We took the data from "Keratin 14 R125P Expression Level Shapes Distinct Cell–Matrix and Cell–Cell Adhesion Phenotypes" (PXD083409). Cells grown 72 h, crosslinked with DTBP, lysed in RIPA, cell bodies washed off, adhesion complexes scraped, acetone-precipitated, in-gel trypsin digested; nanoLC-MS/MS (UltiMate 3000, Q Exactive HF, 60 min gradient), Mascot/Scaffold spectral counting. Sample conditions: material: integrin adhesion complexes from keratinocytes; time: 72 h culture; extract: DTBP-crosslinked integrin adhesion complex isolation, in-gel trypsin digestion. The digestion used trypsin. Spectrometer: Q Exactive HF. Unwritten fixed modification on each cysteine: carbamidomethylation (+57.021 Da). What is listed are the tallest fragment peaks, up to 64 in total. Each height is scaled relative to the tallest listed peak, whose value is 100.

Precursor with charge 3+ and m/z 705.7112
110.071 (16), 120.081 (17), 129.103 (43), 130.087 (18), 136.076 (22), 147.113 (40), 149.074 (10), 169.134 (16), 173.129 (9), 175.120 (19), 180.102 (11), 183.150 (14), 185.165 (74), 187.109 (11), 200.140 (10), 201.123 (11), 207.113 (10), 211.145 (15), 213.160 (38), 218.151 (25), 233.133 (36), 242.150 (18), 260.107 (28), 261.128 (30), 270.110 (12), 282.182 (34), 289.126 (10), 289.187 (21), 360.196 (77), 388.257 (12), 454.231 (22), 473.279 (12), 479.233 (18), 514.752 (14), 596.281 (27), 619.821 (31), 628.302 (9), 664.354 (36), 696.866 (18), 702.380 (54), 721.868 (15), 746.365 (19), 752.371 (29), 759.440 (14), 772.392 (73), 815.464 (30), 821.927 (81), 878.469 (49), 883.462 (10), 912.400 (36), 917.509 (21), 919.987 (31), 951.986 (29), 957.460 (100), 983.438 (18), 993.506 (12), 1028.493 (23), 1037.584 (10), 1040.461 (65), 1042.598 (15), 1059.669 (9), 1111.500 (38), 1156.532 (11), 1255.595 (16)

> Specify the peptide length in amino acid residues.
20 residues long.

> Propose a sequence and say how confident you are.
VIM(ox)IVTDGRPQDSVAEVAAK [0.99]

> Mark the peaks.
147.11 [y1], 218.15 [y2], 289.19 [y3], 388.26 [y4], 664.35 [y13++], 721.87 [y14++], 772.39 [y15++], 821.93 [y16++], 878.47 [y17++], 951.99 [y18++], 213.16 [b2], 360.20 [b3], 473.28 [b4], 129.10 [y1-H2O], 130.09 [y1-NH3], 200.14 [y2-H2O], 201.12 [y2-NH3], 919.99 [y18-CH4SO++], 185.17 [a2], 242.15 [internal VAA]

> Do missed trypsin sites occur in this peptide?
None present.

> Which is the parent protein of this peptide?
Matrilin-2 (MATN2, O00339), residues 164 to 183.

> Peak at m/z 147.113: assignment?
What appears at m/z 147.113 is y1, namely the last residue (K), charge 1+.

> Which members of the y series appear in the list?
y1, y2, y3, y4, y13, y14, y15, y16, y17 and y18.